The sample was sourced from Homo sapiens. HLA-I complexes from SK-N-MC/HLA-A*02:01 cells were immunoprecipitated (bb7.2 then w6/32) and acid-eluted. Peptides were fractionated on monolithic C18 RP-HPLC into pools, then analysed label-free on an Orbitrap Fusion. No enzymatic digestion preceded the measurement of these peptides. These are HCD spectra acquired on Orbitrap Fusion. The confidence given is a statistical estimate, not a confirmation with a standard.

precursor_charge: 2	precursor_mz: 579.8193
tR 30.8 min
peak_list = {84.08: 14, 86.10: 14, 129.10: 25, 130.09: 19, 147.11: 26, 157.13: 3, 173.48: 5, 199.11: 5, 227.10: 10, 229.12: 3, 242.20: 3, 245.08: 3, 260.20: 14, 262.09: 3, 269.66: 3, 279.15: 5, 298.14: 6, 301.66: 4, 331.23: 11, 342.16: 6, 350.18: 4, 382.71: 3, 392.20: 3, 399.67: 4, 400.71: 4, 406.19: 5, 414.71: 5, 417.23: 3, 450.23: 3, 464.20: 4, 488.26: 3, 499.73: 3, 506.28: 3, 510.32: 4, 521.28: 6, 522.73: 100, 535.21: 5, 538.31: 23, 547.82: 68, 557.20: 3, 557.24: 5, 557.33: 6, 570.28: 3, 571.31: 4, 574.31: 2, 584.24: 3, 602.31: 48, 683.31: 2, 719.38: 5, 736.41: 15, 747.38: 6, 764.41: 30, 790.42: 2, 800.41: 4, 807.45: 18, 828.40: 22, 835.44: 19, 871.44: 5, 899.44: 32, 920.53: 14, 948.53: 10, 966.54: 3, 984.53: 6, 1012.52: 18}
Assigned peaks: {"84.08": "imm(K-NH3)", "86.10": "imm(L/I)", "129.10": "y1-H2O", "130.09": "y1-NH3", "147.11": "y1", "242.20": "a2", "260.20": "y2", "298.14": "PEA internal", "301.66": "b5²⁺", "331.23": "y3", "350.18": "b6²⁺", "406.19": "b7-NH3²⁺", "414.71": "b7²⁺", "417.23": "b3", "450.23": "b8²⁺", "488.26": "b4", "538.31": "b5-CH4SO", "547.82": "prec-CH4SO²⁺", "557.33": "y5", "571.31": "prec-NH3²⁺", "574.31": "a5", "602.31": "b5", "764.41": "b7-CH4SO", "800.41": "a7", "828.40": "b7", "835.44": "b8-CH4SO", "871.44": "a8", "899.44": "b8", "948.53": "b9-CH4SO", "984.53": "a9", "1012.52": "b9"}
Proposed sequence: RLM[Oxidation]ANPEALK
Confidence: 99%
Competing matches: none found
Elemental formula: C49H87N15O15S | Theoretical neutral mass: 1157.6227 Da | Precursor mass error: +1.2 ppm | Matched intensity: 64% | Cleavages seen: 7 of 9 | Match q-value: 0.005 | Organism: Homo sapiens | Neutral mass: 1157.624 Da | Residues whose order the peaks leave open: R1-M3